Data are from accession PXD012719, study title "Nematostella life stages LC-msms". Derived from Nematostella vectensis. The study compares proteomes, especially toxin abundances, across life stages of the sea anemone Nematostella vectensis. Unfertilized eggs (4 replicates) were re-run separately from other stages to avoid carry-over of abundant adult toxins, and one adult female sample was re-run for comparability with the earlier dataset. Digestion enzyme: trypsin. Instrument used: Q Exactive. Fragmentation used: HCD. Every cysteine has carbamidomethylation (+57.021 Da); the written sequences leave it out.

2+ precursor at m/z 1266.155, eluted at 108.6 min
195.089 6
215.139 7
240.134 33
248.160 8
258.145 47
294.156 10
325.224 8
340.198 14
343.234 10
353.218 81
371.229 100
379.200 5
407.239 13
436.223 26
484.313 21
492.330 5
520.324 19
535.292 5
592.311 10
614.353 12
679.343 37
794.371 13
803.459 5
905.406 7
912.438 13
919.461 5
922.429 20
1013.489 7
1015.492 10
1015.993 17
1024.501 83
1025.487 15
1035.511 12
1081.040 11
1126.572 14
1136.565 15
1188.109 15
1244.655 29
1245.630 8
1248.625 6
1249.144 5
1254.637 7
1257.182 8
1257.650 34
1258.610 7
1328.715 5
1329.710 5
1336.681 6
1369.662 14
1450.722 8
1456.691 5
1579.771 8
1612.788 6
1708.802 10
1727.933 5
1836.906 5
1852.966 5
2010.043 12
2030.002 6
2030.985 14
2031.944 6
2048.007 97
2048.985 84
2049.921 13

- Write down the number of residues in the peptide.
  23 residues long.

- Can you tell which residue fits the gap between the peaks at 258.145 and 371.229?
  That is a gap of 113.084, so it matches leucine or isoleucine (L/I) (residue mass 113.084).

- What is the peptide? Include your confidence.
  {"(+43.01)-ITLIPNKEENSLTIQDSGVGMTK": "high"}

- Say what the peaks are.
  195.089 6 n/a
215.139 7 int(TL)
240.134 33 b2-H2O
248.160 8 y2
258.145 47 b2
294.156 10 n/a
325.224 8 n/a
340.198 14 int(PNK)
343.234 10 a3
353.218 81 b3-H2O
371.229 100 b3
379.200 5 y3
407.239 13 n/a
436.223 26 y4
484.313 21 b4
492.330 5 n/a
520.324 19 n/a
535.292 5 y5
592.311 10 y6
614.353 12 n/a
679.343 37 y7
794.371 13 y8
803.459 5 n/a
905.406 7 y9-NH3
912.438 13 n/a
919.461 5 n/a
922.429 20 y9
1013.489 7 n/a
1015.492 10 y19-H2O^2
1015.993 17 y19-NH3^2
1024.501 83 y19^2
1025.487 15 n/a
1035.511 12 y10
1081.040 11 y20^2
1126.572 14 n/a
1136.565 15 y11
1188.109 15 y22^2
1244.655 29 n/a
1245.630 8 n/a
1248.625 6 n/a
1249.144 5 n/a
1254.637 7 n/a
1257.182 8 n/a
1257.650 34 precursor-NH3^2
1258.610 7 n/a
1328.715 5 n/a
1329.710 5 n/a
1336.681 6 y13
1369.662 14 n/a
1450.722 8 y14
1456.691 5 n/a
1579.771 8 y15
1612.788 6 n/a
1708.802 10 y16
1727.933 5 n/a
1836.906 5 y17
1852.966 5 b16
2010.043 12 n/a
2030.002 6 y19-H2O
2030.985 14 y19-NH3
2031.944 6 n/a
2048.007 97 y19
2048.985 84 n/a
2049.921 13 n/a

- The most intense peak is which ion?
  Ion: b3. m/z: 371.229. Corresponds to the first 3 residues (ITL), charge 1+.

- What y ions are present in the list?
  y2, y3, y4, y5, y6, y7, y8, y9, y10, y11, y13, y14, y15, y16, y17, y19, y20 and y22.

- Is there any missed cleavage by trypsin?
  The peptide has 1, after K7.